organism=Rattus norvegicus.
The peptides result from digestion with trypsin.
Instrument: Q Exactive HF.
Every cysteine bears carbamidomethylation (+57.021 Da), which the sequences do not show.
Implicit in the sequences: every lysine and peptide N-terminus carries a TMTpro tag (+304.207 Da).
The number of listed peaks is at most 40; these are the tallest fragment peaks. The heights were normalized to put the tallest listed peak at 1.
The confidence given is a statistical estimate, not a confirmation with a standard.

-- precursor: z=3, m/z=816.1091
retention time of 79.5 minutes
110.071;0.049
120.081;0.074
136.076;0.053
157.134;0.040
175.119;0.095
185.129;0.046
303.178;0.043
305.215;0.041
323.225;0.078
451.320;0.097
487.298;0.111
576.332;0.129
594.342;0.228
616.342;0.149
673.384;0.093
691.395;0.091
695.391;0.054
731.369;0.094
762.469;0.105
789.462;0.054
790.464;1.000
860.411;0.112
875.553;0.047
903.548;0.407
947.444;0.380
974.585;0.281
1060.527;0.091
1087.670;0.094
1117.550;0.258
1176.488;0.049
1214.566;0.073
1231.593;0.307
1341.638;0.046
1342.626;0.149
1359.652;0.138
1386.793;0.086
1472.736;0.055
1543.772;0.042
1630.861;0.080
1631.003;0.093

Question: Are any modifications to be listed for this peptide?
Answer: No reportable modification.

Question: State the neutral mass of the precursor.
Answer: 2445.305 Da [(m/z − 1.00728) × 3].

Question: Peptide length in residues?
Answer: The peptide is 20 residues long.

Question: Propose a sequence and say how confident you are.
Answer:
- TTSPVIALQNGLSEDEALQR	very high

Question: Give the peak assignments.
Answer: 157.134: internal IA-CO; 175.119: y1; 185.129: internal IA; 303.178: y2; 305.215: cleaved tag; 487.298: y4; 576.332: b3-H2O; 594.342: b3; 616.342: y5; 673.384: b4-H2O; 691.395: b4; 731.369: y6; 762.469: a5; 790.464: b5; 860.411: y7; 875.553: a6; 903.548: b6; 947.444: y8; 974.585: b7; 1060.527: y9; 1087.670: b8; 1117.550: y10; 1214.566: y11-NH3; 1231.593: y11; 1341.638: y12-H2O; 1342.626: y12-NH3; 1359.652: y12; 1386.793: b11; 1472.736: y13; 1543.772: y14

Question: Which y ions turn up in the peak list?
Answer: y1, y2, y4, y5, y6, y7, y8, y9, y10, y11, y12, y13 and y14.

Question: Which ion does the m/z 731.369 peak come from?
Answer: Identity of m/z 731.369: y6 - the last 6 residues (DEALQR), charge 1+.

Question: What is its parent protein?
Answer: AN1-type zinc finger protein 2B (Zfand2b, Q4KLG9), residues 185 to 204.

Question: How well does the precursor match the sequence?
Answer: The calculated m/z comes out at 816.1085, for an error of +0.8 ppm.